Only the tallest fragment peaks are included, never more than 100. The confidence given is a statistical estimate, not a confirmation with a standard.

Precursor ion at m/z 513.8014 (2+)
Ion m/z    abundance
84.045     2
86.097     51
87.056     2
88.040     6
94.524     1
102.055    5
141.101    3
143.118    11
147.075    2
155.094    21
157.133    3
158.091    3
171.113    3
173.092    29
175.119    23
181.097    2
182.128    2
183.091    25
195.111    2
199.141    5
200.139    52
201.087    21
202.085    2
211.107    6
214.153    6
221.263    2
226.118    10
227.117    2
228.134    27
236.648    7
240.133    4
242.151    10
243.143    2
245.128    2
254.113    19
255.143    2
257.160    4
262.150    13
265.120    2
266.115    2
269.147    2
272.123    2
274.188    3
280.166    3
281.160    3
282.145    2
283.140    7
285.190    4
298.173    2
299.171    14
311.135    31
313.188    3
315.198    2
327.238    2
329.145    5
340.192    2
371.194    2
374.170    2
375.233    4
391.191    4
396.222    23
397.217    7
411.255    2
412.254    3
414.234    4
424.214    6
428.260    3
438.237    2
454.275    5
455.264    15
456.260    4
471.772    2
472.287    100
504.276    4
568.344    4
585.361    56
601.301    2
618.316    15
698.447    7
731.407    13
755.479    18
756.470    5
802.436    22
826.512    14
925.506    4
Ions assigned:
  472.287 y4
  585.361 y5
  86.097 imm(L/I)
  311.135 b4-H2O
  173.092 a2
  175.119 y1
  201.087 b2
  254.113 b3-H2O
  755.479 y7
  455.264 y4-NH3
  826.512 y8
  143.118 int. GI-CO
  242.151 int. AGI
  698.447 y6
  424.214 b5-H2O
  454.275 y4-H2O
  329.145 b4
  102.055 a1
  568.344 y5-NH3
  257.160 y2-NH3
  375.233 y3
  171.113 int. GI
  274.188 y2
  158.091 y1-NH3
  313.188 int. AAGI
  280.166 int. PTV-H2O
  298.173 int. PTV
  84.045 imm(E-H2O)
  272.123 b3
Proposed peptide: EAAGIIPTVR
Conf.: 0.99
Calculated monoisotopic mass: 1025.5869 Da
Backbone bonds with an ion: 8 of 9
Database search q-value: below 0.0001
Order not shown by the fragments: E1-A2

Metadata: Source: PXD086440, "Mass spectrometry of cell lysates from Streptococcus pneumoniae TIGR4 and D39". The study covers Streptococcus pneumoniae TIGR4 and Streptococcus pneumoniae D39. The sample: strain: D39; genotype: wild type; material: cell lysate; extract: size-exclusion fractions 4-5, >10 kDa, SDS-PAGE band. Digestion protease: trypsin. Spectra from Q Exactive HF.